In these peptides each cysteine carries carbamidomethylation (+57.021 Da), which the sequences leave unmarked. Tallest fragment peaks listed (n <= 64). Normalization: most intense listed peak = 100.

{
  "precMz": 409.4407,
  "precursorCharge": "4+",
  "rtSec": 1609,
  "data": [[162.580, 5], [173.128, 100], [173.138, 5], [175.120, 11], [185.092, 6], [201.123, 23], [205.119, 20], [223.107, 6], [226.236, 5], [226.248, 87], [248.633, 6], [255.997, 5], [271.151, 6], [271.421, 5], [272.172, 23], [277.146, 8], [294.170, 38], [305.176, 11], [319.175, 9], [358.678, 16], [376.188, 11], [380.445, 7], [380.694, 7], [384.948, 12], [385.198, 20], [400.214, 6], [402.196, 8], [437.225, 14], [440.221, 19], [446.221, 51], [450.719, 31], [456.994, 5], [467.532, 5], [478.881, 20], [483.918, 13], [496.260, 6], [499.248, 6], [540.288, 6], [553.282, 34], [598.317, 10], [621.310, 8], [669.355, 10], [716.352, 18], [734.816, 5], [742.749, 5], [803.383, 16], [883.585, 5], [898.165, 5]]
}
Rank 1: SLNRS(+79.97)PPSYGSHPR [fairly confident, 95%]; alternatively S(+79.97)LNRSPPSYGSHPR [doubtful, 5%]
Modified residues: phosphorylation on S5
Calculated mass: 1633.7362 Da
Error: -1.5 ppm
Explained intensity: 53%
Bond coverage: 10 of 13
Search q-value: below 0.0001
Measured neutral mass: 1633.734 Da
Order taken from the database: S1-L2, N3-S5
Annotation, taking the likeliest candidate: a(2) at 173.13, y(1) at 175.12, internal-PS at 185.09, b(2) at 201.12, y(3)++ at 205.12, y(4)++ at 248.63, internal-NR at 271.15, y(2) at 272.17, y(5)++ at 277.15, b(6)-H3PO4++ at 319.18, y(6)++ at 358.68, precursor-H3PO4++++ at 384.95, precursor-H3PO4++++ isotope at 385.20, y(7)++ at 402.20, y(8)++ at 450.72, y(12)+++ at 478.88, y(4) at 496.26, y(9)++ at 499.25, b(5)-H3PO4 at 540.29, y(5) at 553.28, y(6) at 716.35, y(7) at 803.38

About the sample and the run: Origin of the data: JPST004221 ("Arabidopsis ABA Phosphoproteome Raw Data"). The biological material was derived from Arabidopsis thaliana. Experimental condition: strain: Col-0; genotype: wild type; material: root; treatment: abscisic acid (ABA); dose: 50 µM; time: 0 min; extract: phosphopeptide enrichment (HAMMOC). Proteins were subjected to digestion with trypsin. The instrument in this experiment was Q Exactive; ions were fragmented by HCD.